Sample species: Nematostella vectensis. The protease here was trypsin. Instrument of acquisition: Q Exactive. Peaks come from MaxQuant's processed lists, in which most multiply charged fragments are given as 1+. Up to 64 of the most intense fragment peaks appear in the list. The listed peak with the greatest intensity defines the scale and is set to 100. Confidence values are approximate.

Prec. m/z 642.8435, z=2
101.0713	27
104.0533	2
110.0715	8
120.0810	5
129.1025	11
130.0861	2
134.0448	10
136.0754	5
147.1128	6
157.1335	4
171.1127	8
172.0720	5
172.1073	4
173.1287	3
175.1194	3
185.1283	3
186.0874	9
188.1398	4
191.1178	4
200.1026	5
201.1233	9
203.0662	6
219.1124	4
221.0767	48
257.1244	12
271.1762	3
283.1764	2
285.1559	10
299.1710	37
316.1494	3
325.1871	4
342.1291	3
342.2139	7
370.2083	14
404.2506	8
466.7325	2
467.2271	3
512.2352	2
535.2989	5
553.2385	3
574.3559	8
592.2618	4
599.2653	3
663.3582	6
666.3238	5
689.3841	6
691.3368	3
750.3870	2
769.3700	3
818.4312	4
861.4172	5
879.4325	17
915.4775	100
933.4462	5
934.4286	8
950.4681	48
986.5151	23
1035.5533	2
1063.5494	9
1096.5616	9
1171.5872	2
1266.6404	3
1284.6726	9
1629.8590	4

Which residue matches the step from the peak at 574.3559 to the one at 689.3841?
Observed difference: 115.0282. Matching residue: aspartate (D). Residue mass: 115.0269.

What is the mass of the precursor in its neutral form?
Neutral mass: 1283.672 Da; formula: (m/z − 1.00728) × 2.

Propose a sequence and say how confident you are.
LGQAPEDGISAVK
Certainty: high, 99%

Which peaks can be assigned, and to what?
* 147.1128 = y(1)
* 404.2506 = y(4)
* 574.3559 = y(6)
* 689.3841 = y(7)
* 818.4312 = y(8)
* 915.4775 = y(9)
* 986.5151 = y(10)
* 1171.5872 = y(12)
* 171.1127 = b(2)
* 299.1710 = b(3)
* 370.2083 = b(4)
* 129.1025 = y(1)-H2O
* 130.0861 = y(1)-NH3
* 1096.5616 = y(11)-H2O
* 271.1762 = a(3)
* 342.2139 = a(4)
* 1284.6726 = precursor
* 172.1073 = int(QA-CO)
* 173.1287 = int(IS-CO)
* 186.0874 = int(GQ)
* 200.1026 = int(QA)
* 201.1233 = int(IS)
* 257.1244 = int(GQA)
* 342.1291 = int(PED)
* 512.2352 = int(PEDGI)
* 599.2653 = int(PEDGIS)
* 101.0713 = imm Q

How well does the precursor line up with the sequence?
We calculate m/z 642.8433, so the error is +0.2 ppm.

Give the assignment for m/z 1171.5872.
Identity of m/z 1171.5872: y(12) - the last 12 residues (GQAPEDGISAVK), charge 1+.